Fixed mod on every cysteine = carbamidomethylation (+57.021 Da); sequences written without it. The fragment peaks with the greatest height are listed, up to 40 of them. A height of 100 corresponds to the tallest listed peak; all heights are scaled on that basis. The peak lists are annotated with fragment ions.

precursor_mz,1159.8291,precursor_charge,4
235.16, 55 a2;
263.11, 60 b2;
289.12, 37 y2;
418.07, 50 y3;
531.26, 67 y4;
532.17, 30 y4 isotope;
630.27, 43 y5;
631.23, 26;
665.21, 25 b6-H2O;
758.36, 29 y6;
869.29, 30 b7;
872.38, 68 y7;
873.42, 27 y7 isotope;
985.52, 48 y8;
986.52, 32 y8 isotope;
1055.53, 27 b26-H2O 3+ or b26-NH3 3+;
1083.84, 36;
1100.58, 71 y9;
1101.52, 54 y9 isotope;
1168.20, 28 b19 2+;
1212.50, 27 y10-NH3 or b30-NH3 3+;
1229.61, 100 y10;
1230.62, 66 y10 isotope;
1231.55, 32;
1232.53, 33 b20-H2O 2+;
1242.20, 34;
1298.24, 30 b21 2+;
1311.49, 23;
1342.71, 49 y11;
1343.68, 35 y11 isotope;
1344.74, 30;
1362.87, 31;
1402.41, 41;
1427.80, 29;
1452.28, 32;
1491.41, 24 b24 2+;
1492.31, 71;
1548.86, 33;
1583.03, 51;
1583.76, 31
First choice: VYVSSFWPQEYKPDTHQELFLQEEISLLEDLNQVIENR (90%)
Modifications: none
Molecular formula: C211H315N51O67
Monoisotopic mass: 4635.2809 Da
Precursor mass error: +1.4 ppm
Share of listed intensity explained: 70%
Cleavages seen: 15 of 37
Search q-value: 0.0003
Protein: Sarcalumenin (SRL, Q86TD4)
Position in protein: 288-325
Measured neutral mass: 4635.287 Da
Order taken from the database: V1-Y2, V3-W7, P8-L19, F20-L21, Q22-E24, I25-L27, N37-R38

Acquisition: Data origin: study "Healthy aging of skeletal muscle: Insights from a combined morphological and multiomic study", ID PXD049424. This one is from Homo sapiens. Sample details: material: skeletal muscle biopsy; clinical group: healthy (no neuromuscular disorder); extract: whole tissue protein lysate, tryptic digest. Digestion: trypsin. The instrument was Orbitrap Fusion Lumos, and the fragmentation method was HCD. Fragment masses are of low resolution, good to about 0.5 m/z.